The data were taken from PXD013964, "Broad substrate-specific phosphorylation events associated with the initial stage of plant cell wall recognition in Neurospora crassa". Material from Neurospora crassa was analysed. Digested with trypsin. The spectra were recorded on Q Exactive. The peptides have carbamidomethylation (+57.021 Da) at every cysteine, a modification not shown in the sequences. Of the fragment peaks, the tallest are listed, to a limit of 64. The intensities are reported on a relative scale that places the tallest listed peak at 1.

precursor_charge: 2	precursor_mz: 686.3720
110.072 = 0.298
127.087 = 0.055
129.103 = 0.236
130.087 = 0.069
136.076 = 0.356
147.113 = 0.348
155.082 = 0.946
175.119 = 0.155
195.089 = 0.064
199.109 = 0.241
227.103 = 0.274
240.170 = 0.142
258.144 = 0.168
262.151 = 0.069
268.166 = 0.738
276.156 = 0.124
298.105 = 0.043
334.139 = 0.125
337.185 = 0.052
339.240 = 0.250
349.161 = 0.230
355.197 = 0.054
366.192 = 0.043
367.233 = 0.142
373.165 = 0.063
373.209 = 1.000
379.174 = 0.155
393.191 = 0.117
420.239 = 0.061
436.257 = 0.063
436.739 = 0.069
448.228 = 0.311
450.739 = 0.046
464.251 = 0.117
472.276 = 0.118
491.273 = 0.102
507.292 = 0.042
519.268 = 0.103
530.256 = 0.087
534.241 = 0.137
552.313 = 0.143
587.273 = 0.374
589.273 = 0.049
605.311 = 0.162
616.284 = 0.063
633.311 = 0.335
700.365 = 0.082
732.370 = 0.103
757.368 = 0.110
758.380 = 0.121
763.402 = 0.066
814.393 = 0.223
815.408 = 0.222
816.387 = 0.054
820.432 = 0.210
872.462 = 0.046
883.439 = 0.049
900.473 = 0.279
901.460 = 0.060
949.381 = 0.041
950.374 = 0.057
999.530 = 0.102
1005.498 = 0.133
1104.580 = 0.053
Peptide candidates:
1. PGLVNAPNHVPEK - confident, 99%
Molecular formula: C61H98N18O18; Intensity explained: 64%; Cleavages seen: 9 of 12; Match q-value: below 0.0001; From protein: Cytochrome c oxidase subunit 7, mitochondrial (NCU04114, Q7S7U5); Taxon: Neurospora crassa; Precursor neutral mass: 1370.729 Da; Residues the ladder does not order: P1-G2, N5-A6, P7-N8
Fragment assignments: 147.113: y1 +K, 276.156: y2 +E, 373.209: y3 +P, 472.276: y4 +V, 820.432: y7 +PNH, 1005.498: y9 +NA, 1104.580: y10 +V, 155.082: b2 +PG, 268.166: b3 +L, 367.233: b4 +V, 552.313: b6 +NA, 763.402: b8 +PN, 900.473: b9 +H, 450.739: b9++, 999.530: b10 +V, 129.103: y1-H2O, 130.087: y1-NH3, 258.144: y2-H2O, 355.197: y3-H2O, 464.251: b5-NH3, 883.439: b9-NH3, 491.273: b10-H2O++, 127.087: a2, 240.170: a3, 339.240: a4, 199.109: int PE-CO, 227.103: int PE, 349.161: int PNH, 448.228: int PNHV, 110.072: imm H